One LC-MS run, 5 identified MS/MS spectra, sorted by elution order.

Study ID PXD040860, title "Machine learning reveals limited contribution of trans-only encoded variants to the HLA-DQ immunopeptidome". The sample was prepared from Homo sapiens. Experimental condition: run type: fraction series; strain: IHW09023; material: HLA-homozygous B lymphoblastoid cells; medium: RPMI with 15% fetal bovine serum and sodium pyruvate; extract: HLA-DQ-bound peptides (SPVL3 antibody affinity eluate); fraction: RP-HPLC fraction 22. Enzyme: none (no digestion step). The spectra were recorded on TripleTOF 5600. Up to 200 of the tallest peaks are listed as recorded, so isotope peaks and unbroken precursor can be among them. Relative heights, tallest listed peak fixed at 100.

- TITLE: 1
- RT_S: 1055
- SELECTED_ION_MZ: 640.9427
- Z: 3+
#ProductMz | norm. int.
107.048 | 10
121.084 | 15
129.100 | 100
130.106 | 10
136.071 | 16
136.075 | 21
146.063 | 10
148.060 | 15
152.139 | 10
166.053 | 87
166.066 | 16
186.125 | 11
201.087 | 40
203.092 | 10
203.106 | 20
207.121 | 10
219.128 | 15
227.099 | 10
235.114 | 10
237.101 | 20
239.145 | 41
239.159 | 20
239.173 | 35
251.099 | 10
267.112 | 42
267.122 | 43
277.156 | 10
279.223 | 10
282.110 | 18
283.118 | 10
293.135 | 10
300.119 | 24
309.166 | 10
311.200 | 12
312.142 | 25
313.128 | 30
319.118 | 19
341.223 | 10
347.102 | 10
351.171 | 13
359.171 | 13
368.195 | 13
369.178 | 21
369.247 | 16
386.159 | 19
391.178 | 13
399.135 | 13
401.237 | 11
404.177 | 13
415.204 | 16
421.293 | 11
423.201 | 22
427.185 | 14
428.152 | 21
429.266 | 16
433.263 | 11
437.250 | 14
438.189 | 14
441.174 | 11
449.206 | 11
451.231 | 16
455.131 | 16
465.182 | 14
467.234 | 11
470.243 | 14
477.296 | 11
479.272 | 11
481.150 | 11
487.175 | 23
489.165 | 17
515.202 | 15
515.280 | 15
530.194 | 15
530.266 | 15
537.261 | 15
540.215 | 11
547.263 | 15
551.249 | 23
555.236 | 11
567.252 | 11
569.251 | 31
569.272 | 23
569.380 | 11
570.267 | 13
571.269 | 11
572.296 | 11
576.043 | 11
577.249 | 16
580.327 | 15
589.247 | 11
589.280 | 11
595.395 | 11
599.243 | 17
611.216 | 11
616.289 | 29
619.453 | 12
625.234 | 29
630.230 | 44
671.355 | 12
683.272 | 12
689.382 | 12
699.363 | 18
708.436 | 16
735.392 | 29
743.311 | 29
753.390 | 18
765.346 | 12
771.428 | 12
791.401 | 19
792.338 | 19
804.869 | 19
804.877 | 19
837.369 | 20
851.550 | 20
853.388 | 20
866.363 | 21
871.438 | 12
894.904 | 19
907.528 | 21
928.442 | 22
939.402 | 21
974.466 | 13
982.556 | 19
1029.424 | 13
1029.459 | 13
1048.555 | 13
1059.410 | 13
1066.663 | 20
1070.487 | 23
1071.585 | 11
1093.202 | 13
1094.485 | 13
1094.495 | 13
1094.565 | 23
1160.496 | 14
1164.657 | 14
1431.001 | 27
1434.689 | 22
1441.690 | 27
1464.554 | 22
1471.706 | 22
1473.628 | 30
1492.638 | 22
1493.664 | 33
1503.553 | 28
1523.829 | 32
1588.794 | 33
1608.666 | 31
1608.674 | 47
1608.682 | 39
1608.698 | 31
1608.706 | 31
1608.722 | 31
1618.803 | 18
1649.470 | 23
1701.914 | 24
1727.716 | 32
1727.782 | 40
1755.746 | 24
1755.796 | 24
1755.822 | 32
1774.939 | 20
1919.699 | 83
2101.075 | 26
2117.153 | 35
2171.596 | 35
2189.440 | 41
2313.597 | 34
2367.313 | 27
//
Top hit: PSDSQDLGQHGLEEDFM(+15.99) (0.90)
Modified residues: oxidation on M17 | Theoretical neutral mass: 1919.7843 Da | From protein: Serglycin (SRGN, P10124)
Peak labels: 166.053 (y(1)), 282.110 (b(3)-H2O), 300.119 (b(3)), 313.128 (y(2)), 428.152 (y(3)), 515.202 (b(5)), 630.230 (b(6)), 743.311 (b(7)), 792.338 (y(7)-CH4SO), 804.869 (b(15)(2+)), 1160.496 (y(10)-H2O), 1493.664 (b(14)), 1608.674 (b(15)), 1755.746 (b(16))

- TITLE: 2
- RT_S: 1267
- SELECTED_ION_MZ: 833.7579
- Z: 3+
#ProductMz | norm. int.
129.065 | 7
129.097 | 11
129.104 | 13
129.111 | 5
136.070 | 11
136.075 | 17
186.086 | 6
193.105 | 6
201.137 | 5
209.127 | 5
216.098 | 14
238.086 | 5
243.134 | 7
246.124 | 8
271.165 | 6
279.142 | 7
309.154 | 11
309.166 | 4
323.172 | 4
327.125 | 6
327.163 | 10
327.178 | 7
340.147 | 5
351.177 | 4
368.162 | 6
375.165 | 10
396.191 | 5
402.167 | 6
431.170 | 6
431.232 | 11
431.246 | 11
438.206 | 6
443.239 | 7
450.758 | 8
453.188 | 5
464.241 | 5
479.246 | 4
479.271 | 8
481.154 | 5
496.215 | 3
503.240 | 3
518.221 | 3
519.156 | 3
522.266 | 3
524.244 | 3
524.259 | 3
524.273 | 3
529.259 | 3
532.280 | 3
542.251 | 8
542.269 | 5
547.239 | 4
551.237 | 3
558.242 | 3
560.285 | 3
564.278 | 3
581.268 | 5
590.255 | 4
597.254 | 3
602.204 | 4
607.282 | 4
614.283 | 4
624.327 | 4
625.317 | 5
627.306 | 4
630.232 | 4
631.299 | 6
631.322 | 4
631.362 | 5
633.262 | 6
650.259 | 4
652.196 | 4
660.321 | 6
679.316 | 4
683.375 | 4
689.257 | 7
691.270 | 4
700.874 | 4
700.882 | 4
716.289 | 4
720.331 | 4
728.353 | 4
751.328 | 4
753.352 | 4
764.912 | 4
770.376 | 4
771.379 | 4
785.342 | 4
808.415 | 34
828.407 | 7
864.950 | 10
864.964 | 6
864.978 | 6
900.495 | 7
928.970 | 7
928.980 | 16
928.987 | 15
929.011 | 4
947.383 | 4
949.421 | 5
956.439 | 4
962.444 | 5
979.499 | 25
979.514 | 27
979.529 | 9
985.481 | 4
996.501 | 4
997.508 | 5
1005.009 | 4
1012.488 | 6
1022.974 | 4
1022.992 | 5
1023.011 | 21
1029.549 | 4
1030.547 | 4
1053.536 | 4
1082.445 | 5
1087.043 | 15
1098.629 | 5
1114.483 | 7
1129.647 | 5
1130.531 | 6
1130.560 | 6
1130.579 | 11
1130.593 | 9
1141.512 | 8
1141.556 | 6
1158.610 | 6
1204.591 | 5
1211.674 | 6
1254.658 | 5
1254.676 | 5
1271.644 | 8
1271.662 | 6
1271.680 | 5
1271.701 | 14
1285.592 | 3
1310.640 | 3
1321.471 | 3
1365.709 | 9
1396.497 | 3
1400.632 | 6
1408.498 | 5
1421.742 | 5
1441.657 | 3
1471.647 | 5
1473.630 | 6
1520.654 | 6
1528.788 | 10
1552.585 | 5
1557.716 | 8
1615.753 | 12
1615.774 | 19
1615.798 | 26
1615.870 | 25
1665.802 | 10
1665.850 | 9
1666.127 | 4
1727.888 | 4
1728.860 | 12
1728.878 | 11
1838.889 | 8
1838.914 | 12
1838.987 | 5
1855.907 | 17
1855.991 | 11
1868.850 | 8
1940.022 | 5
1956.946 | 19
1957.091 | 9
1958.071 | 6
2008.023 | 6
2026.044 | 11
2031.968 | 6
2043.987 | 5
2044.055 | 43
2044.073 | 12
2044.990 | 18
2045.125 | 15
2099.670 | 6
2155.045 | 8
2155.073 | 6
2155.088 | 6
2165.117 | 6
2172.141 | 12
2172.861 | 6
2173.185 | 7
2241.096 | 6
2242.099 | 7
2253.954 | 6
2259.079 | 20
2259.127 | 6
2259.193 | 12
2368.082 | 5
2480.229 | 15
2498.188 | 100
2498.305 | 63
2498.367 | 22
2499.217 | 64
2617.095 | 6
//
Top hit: (-17.03)-QKSQSTQISQELEELRAEQQR (0.99)
Modified residues: cyclisation to pyroglutamate on the N-terminus | Theoretical neutral mass: 2498.2361 Da | From protein: Low affinity immunoglobulin epsilon Fc receptor (FCER2, P06734)
Peak labels: 129.111 (R immonium), 309.154 (b(3)-H2O), 327.163 (b(3)), 431.232 (y(3)), 438.206 (b(4)-NH3), 450.758 (y(7)(2+)), 524.244 (b(5)-H2O), 542.251 (b(5)), 542.269 (y(4)-H2O), 560.285 (y(4)), 614.283 (y(5)-NH3), 631.299 (y(5)), 700.874 (y(11)(2+)), 753.352 (b(7)-H2O), 764.912 (y(12)(2+)), 770.376 (y(6)-NH3), 771.379 (y(6)-NH3 iso1), 808.415 (y(13)(2+)), 864.950 (y(14)(2+)), 900.495 (y(7)), 928.980 (y(15)(2+)), 979.499 (y(16)(2+)), 1012.488 (y(8)-NH3), 1023.011 (y(17)(2+)), 1029.549 (y(8)), 1030.547 (y(8) iso1), 1087.043 (y(18)(2+)), 1130.560 (y(19)(2+)), 1141.556 (y(9)-NH3), 1158.610 (y(9)), 1254.658 (y(10)-NH3), 1271.662 (y(10)), 1528.788 (y(12)), 1615.798 (y(13)), 1728.878 (y(14)), 1838.914 (y(15)-H2O), 1940.022 (b(17)), 2044.990 (y(17)), 2155.073 (y(18)-H2O), 2499.217 (precursor)

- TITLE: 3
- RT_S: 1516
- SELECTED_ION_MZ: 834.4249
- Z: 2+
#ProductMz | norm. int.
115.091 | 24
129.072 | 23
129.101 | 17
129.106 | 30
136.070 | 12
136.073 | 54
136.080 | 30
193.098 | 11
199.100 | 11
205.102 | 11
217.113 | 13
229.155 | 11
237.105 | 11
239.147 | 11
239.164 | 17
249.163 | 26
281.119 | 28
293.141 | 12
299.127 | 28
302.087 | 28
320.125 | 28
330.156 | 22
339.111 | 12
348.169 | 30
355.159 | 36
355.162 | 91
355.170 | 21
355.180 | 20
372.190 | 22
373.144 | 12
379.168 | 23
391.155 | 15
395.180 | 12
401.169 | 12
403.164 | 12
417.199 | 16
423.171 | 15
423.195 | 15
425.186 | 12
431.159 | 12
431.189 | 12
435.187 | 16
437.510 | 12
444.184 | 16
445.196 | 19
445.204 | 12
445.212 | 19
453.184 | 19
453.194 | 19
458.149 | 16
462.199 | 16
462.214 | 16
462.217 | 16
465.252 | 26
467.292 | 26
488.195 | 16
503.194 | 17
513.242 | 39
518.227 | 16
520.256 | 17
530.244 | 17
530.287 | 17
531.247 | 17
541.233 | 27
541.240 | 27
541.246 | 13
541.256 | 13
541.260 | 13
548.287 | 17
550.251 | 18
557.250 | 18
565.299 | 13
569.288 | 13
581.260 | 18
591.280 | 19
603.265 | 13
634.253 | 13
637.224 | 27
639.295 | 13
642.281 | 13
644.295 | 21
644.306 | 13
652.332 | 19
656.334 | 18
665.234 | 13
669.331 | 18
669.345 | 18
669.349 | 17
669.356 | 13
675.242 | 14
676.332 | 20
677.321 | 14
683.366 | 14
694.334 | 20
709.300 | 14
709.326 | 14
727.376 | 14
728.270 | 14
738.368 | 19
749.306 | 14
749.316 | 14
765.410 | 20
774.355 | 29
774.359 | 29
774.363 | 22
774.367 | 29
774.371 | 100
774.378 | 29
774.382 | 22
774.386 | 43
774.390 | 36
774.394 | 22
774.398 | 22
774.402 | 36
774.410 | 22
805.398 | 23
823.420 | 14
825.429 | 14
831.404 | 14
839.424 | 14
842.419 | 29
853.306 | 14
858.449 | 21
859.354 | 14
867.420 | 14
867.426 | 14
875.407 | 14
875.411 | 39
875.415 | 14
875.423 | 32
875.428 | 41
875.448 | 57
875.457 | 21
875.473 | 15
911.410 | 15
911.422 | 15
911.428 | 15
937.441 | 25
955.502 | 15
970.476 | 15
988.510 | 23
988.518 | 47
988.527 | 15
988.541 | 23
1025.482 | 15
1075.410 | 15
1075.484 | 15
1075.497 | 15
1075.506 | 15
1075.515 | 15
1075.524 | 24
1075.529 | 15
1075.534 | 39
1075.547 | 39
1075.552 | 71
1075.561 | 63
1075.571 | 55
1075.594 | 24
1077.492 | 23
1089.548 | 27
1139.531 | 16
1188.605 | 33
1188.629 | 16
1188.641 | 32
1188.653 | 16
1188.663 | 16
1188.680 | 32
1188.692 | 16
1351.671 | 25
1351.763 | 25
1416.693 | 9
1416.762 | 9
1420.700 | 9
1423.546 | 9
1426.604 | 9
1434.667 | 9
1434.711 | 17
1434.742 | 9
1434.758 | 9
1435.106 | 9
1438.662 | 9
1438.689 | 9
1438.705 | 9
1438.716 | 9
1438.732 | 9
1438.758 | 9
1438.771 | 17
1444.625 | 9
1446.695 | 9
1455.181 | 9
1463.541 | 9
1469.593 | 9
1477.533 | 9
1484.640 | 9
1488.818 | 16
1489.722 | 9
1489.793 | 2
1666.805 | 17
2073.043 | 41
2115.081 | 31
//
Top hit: AASSYLSLTPEQWKS (0.90)
Modified residues: none | Theoretical neutral mass: 1666.8203 Da
Peak labels: 115.091 (a(2)), 136.073 (Y immonium), 217.113 (y(2)-NH3), 462.199 (b(5)-H2O), 530.287 (y(4)-H2O), 548.287 (y(4)), 677.321 (y(5)), 774.378 (y(6)), 825.429 (precursor-H2O(2+)), 875.428 (y(7)), 988.510 (y(8)), 1075.547 (y(9)), 1188.629 (y(10)), 1351.671 (y(11)), 1416.693 (b(13)-H2O), 1420.700 (y(12)-H2O), 1434.711 (b(13)), 1438.732 (y(12))

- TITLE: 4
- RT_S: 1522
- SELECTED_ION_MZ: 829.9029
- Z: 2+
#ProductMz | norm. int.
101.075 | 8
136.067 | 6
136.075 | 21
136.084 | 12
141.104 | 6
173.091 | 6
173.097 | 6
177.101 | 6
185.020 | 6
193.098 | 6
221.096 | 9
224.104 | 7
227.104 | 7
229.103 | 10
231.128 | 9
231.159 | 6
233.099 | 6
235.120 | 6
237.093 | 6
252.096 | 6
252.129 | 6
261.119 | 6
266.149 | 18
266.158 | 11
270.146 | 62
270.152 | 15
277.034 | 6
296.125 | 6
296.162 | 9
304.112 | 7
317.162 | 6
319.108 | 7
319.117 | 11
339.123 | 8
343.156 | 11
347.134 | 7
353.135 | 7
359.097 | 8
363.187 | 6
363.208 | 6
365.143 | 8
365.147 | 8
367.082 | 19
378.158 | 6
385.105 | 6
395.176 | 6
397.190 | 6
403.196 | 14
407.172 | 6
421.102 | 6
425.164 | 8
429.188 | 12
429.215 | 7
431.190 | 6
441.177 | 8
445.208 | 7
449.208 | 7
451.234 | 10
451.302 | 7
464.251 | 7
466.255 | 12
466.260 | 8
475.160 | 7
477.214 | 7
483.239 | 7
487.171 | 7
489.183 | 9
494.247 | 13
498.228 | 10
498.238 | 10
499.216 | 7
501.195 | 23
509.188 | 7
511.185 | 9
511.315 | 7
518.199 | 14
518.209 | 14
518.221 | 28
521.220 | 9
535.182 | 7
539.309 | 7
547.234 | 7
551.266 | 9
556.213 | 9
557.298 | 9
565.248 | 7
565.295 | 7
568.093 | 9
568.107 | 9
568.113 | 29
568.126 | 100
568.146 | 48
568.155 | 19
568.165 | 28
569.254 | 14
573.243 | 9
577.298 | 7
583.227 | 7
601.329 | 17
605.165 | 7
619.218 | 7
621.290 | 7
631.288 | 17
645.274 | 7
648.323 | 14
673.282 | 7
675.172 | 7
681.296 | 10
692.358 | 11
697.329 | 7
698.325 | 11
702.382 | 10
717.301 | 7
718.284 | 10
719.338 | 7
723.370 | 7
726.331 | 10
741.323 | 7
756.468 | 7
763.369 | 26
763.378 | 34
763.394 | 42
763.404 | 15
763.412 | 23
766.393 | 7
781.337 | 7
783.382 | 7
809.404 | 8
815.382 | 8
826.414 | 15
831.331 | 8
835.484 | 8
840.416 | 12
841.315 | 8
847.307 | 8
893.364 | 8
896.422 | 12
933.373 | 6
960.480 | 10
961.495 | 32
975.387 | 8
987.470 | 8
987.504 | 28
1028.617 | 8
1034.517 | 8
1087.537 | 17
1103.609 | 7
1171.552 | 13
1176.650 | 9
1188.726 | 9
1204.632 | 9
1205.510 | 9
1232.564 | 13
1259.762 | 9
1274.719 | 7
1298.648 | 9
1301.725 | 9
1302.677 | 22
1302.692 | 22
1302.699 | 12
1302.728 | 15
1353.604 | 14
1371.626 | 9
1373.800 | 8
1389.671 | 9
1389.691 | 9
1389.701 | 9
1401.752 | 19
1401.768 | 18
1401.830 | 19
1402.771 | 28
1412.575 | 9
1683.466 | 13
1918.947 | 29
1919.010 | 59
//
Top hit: AVNSYYPTPPAPMPGP (0.90)
Modified residues: none | Theoretical neutral mass: 1657.7810 Da | From protein: Lipopolysaccharide-induced tumor necrosis factor-alpha factor (LITAF, Q99732)
Peak labels: 136.075 (Y immonium), 173.091 (y(2)), 270.146 (y(3)), 498.238 (y(5)), 518.221 (b(5)-NH3), 569.254 (y(6)), 681.296 (b(6)-NH3), 698.325 (b(6)), 763.378 (y(8)), 896.422 (b(8)), 961.495 (y(10)), 1371.626 (b(13)-H2O), 1389.671 (b(13))

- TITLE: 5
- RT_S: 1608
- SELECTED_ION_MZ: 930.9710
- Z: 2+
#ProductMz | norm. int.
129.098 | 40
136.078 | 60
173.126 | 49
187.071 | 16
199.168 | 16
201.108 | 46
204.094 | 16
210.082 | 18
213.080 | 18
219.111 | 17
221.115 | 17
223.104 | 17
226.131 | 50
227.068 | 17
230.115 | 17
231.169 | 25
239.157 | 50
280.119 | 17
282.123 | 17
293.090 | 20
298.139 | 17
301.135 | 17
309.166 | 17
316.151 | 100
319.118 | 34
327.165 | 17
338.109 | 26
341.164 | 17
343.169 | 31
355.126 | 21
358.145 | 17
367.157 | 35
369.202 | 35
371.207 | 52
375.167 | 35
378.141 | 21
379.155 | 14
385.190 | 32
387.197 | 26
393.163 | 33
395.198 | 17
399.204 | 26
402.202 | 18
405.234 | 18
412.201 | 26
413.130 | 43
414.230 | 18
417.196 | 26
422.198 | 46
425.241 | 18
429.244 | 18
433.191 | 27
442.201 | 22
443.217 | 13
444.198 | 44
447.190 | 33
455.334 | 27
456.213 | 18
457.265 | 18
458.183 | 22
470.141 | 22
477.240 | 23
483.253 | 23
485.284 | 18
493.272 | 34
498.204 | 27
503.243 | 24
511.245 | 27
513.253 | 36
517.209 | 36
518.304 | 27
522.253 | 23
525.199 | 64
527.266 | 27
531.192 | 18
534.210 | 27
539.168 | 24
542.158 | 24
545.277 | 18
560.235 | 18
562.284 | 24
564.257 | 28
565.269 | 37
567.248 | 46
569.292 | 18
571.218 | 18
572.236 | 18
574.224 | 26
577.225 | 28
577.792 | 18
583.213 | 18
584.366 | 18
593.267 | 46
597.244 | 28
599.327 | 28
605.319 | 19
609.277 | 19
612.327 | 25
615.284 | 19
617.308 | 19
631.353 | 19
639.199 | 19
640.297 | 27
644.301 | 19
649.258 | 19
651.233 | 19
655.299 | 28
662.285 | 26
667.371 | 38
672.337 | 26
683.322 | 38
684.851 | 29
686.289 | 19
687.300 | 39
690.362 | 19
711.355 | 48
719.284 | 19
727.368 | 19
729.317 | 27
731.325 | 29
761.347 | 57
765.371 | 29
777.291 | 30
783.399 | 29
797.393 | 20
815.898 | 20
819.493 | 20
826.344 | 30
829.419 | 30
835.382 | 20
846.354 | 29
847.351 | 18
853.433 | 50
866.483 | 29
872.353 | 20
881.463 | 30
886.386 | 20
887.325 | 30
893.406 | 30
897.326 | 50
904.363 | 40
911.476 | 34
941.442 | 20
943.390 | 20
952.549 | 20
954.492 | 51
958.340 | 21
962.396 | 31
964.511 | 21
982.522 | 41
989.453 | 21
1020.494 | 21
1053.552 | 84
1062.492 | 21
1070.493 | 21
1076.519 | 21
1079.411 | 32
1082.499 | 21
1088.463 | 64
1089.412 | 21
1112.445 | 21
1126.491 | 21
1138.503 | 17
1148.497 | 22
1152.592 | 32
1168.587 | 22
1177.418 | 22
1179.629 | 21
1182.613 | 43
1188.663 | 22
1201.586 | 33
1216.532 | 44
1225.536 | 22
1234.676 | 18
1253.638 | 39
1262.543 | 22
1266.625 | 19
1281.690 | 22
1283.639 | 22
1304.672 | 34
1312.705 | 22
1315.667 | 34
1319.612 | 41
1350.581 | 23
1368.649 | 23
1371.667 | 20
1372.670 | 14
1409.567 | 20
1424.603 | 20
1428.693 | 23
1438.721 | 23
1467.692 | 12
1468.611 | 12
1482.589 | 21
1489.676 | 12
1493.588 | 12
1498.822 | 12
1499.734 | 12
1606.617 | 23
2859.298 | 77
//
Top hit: TVDVKPSPSAAEADFDIV (0.90)
Modified residues: none | Theoretical neutral mass: 1859.9153 Da | From protein: Tax1-binding protein 1 (TAX1BP1, Q86VP1)
Peak labels: 173.126 (a(2)), 231.169 (y(2)), 298.139 (b(3)-H2O), 316.151 (b(3)), 483.253 (b(10)-NH3(2+)), 493.272 (y(4)), 527.266 (b(11)(2+)), 684.851 (b(14)(2+)), 815.898 (b(16)(2+)), 911.476 (b(9)), 964.511 (b(10)-H2O), 982.522 (b(10)), 1053.552 (b(11)), 1182.613 (b(12)), 1253.638 (b(13)), 1368.649 (b(14)), 1428.693 (y(14)-H2O)